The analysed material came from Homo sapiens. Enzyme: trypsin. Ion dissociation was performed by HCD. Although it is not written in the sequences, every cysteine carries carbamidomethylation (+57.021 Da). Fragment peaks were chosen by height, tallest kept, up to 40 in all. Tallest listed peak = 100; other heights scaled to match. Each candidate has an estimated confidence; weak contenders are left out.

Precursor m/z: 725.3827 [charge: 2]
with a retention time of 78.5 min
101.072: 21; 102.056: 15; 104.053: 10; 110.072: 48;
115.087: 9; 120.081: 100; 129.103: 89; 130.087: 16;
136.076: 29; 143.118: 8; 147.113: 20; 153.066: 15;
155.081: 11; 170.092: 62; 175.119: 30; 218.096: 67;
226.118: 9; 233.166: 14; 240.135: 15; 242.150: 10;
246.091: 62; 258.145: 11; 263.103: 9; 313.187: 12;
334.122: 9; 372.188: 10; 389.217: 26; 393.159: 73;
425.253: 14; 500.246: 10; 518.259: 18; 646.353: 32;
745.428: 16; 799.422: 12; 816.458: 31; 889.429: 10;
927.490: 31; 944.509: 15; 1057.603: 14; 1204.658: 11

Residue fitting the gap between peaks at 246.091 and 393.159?
Observed 147.068, residue mass 147.068, matched to phenylalanine (F).

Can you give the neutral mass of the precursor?
That works out to 1448.751 Da: (m/z − 1.00728) × 2.

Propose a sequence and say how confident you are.
  NMFLQAVKENQK (prob. 0.99)

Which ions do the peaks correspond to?
101.072 [Q immonium], 102.056 [E immonium], 104.053 [M immonium], 120.081 [F immonium], 129.103 [y1-18], 130.087 [y1-17], 147.113 [y1], 218.096 [a2], 242.150 [internal LQ], 246.091 [b2], 258.145 [y2-17], 313.187 [internal LQA], 372.188 [y3-17], 389.217 [y3], 393.159 [b3], 500.246 [y4-18], 518.259 [y4], 646.353 [y5], 745.428 [y6], 816.458 [y7], 927.490 [y8-17], 944.509 [y8], 1057.603 [y9], 1204.658 [y10]

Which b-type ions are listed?
b2 and b3.

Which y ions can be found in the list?
y1, y3, y4, y5, y6, y7, y8, y9 and y10.

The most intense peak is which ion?
Identity of m/z 120.081: F immonium - the immonium ion of phenylalanine.